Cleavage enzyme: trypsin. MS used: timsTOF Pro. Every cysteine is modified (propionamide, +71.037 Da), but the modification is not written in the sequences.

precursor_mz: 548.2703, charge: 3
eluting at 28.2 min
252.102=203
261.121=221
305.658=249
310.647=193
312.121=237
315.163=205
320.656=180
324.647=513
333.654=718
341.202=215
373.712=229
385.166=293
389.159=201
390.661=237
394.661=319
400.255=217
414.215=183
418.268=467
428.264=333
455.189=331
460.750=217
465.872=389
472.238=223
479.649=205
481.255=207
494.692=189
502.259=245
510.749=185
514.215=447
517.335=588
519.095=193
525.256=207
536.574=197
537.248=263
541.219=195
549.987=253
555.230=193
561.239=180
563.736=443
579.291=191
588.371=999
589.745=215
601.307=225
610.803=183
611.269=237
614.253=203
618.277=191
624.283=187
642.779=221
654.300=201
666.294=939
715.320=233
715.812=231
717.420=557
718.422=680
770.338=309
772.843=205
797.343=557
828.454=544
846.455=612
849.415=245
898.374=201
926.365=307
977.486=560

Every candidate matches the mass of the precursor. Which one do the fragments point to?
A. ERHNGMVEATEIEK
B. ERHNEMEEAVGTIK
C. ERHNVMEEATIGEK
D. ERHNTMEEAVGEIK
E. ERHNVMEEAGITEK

B; ERHNEMEEAVGTIK. Matching the b and y ions to the spectrum gives 3 for A, 13 for B, 2 for C, 4 for D and 2 for E.

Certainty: 0.99
Assignments: b5-18^2+ = 324.65, b5^2+ = 333.65, b6-17^2+ = 390.66, y4-18 = 400.26, y4 = 418.27, y5 = 517.34, b4 = 537.25, b9-17^2+ = 555.23, b9^2+ = 563.74, y6 = 588.37, y11^2+ = 610.80, b5 = 666.29, y7 = 717.42, b6 = 797.34, y8-18 = 828.45, y8 = 846.46, b7 = 926.37, y9 = 977.49